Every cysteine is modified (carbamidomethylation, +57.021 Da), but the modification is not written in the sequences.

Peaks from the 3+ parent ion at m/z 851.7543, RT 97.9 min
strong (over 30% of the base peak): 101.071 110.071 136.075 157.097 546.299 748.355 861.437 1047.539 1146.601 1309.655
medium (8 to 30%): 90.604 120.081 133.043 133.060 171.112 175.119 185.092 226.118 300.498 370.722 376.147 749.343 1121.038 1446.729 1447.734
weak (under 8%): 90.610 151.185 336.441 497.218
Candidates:
1. SPQTYMDGLLHYVSVISDNSGLR isolated at M+1 (good, 90%)
PTMs: none | Molecular formula: C111H174N30O37S | Share of listed intensity explained: 85% | Cleavages seen: 9 of 22 | Order not shown by the fragments: S1-P2, Q3-L10, S14-V15, S17-D18, N19-L22
Fragment matches: 101.071 [imm Q], 110.071 [imm H], 136.075 [imm Y], 157.097 [a2], 171.112 [int(GL)], 175.119 [y1], 185.092 [b2], 226.118 [int(PQ)], 546.299 [y5], 748.355 [y7], 861.437 [y8], 1047.539 [y10], 1146.601 [y11], 1309.655 [y12], 1446.729 [y13], 1447.734 [y13 M+1]

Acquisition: Derived from Homo sapiens. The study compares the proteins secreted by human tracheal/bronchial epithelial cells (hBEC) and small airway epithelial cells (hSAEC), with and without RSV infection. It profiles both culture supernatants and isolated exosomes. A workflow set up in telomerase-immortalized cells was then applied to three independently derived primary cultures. The digest was prepared with trypsin. Ions fragmented via HCD.